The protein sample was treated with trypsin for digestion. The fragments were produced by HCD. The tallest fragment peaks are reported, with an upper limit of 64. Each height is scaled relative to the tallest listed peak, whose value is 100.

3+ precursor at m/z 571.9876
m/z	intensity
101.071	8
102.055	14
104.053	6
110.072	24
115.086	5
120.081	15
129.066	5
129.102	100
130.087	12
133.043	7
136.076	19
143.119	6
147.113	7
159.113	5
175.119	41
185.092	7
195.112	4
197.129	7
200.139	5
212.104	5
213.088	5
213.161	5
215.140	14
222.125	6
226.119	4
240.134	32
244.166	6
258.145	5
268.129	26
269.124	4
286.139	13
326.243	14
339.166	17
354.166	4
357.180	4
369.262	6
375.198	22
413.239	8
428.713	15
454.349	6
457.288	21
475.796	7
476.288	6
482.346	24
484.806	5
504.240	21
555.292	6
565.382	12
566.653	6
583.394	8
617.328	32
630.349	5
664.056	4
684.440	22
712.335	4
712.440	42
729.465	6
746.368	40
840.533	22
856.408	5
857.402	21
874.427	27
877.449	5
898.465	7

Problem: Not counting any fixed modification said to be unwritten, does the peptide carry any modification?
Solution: The answer is no.

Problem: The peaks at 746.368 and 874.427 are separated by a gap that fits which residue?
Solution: The match is glutamine (Q): gap 128.059, residue mass 128.059.

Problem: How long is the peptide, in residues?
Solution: It has 14 residues.

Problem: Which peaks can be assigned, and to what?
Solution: y(1) 175.12; y(3) 375.20; y(4) 504.24; y(5) 617.33; y(6) 746.37; y(7) 874.43; b(3) 369.26; b(4) 482.35; b(5) 583.39; b(6) 712.44; b(7) 840.53; b(8)^2 484.81; y(7)-18 856.41; y(7)-17 857.40; y(7)-18^2 428.71; b(5)-18 565.38; b(8)-18^2 475.80; b(8)-17^2 476.29; a(4) 454.35; a(6) 684.44; internal-LT-18 197.13; internal-VI 213.16; internal-LT 215.14; internal-EK-18 240.13; internal-EK 258.15; internal-VIL 326.24; immonium Q 101.07; immonium E 102.06

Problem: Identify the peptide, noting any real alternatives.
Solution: RVILTEKQELEAER
Confidence: very strong

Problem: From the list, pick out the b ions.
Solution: b3, b4, b5, b6, b7 and b8.